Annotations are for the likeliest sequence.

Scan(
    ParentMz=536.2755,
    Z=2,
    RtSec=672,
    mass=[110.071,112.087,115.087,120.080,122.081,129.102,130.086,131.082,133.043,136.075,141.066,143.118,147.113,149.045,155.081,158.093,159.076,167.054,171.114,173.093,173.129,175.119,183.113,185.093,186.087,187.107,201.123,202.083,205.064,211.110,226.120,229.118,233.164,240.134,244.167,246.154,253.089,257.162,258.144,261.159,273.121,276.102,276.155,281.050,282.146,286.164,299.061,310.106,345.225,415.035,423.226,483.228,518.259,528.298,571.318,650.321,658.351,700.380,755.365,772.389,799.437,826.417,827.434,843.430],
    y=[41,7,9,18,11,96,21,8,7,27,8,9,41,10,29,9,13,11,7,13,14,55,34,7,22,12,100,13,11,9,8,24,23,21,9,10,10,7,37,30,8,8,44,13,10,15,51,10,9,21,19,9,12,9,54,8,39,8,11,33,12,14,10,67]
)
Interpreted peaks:
mz,ion
112.087,immonium R-NH3
158.093,y1-NH3+
175.119,y1+
201.123,a2+
211.110,b2-H2O+
229.118,b2+
246.154,y2+
273.121,int. ANS
282.146,b3-H2O+
286.164,y5++
345.225,y3+
571.318,y5+
658.351,y6+
755.365,y7-NH3+
772.389,y7+
843.430,y8+
Leading candidate: EVANSPEVAR, probability 0.99
Mods: none; Molecular formula: C44H74N14O17; Precursor mass error: +0.8 ppm; Bonds covered: 7 of 9; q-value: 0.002; Precursor neutral mass: 1070.536 Da; Residues the ladder does not order: E1-V2, P6-E7

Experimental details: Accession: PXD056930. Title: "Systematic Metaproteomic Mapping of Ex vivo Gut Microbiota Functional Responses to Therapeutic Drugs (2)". Experimental condition: organism: human gut metagenome; material: feces (ex vivo cultured gut microbiota). Proteolysis was carried out with trypsin. The instrument was Orbitrap Exploris 480, and the fragmentation method was HCD.